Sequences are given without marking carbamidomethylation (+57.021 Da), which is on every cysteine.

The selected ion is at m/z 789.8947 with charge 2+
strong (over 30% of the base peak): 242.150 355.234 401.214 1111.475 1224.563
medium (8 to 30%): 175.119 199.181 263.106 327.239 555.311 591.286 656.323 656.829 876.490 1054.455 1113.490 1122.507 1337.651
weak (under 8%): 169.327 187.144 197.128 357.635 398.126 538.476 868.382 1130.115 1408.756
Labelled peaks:
* 175.119 = y1 +R
* 591.286 = y6
* 1054.455 = y10
* 1111.475 = y11 +G
* 1224.563 = y12 +I
* 1337.651 = y13 +I
* 242.150 = b3 +AGI
* 355.234 = b4 +I
* 327.239 = a4
Best match: AGIIIGGENYGQGSSR [90%]
Modifications: none
Chemical formula: C66H107N21O24
Calculated mass: 1577.7798 Da
Mass error: -3.1 ppm
Intensity explained: 60%
Bonds covered: 6 of 15
Protein: Aconitate hydratase A (aco, O67656)
Neutral mass: 1577.775 Da
Residues whose order the peaks leave open: A1-I3, G7-Y10, G11-S15

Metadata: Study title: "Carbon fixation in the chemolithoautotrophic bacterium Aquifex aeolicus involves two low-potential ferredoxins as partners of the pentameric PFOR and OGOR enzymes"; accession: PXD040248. Taxonomy: Aquifex aeolicus. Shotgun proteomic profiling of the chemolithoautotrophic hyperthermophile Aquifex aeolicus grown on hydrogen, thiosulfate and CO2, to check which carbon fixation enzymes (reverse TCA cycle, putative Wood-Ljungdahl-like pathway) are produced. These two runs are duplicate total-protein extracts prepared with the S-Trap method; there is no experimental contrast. Sample conditions: strain: VF5; material: cells; medium: SME mineral medium with thiosulfate under H2/CO2; time: late exponential phase; extract: total protein extract (5% SDS), S-Trap digestion. The peptides come from proteins digested with trypsin. The measurements used Q Exactive as the mass spectrometer and HCD for fragmentation.